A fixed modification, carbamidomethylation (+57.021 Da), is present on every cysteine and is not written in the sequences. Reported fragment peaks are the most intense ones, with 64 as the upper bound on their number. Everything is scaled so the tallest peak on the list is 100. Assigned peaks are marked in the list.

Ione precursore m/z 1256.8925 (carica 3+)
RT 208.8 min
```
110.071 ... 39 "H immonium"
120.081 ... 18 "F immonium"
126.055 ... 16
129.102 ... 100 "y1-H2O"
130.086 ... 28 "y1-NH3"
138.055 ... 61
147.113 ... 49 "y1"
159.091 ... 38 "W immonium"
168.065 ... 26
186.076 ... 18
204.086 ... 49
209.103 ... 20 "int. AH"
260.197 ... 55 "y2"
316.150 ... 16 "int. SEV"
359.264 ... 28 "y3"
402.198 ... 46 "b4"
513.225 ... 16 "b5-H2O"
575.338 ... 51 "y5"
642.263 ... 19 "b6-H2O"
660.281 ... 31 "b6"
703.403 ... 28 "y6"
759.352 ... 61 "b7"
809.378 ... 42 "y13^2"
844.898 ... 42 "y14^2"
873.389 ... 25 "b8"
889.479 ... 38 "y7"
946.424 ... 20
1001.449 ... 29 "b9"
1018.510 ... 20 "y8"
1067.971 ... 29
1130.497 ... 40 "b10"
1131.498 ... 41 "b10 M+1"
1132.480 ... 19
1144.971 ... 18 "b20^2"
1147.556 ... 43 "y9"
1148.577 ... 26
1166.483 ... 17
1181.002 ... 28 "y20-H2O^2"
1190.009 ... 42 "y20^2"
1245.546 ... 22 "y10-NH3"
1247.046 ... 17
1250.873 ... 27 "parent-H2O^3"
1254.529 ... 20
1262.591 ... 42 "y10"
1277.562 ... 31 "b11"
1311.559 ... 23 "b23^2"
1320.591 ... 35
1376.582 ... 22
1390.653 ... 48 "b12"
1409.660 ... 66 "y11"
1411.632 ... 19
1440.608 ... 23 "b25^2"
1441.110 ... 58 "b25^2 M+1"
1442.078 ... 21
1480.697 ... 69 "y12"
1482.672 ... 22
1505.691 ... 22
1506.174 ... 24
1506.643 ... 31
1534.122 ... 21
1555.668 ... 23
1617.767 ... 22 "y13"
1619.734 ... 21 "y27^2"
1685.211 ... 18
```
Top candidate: KTGDEEVNQEFINMNESDAHAFDEEWQSEVLK (almost certain)
Precursor mass error: +0.6 ppm; Bonds covered: 22 of 31; Species: Homo sapiens

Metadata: The sample originates from Homo sapiens. Conditions of this sample: material: ejaculated spermatozoa. The enzyme used for digestion was trypsin. Fragmentation was carried out by HCD.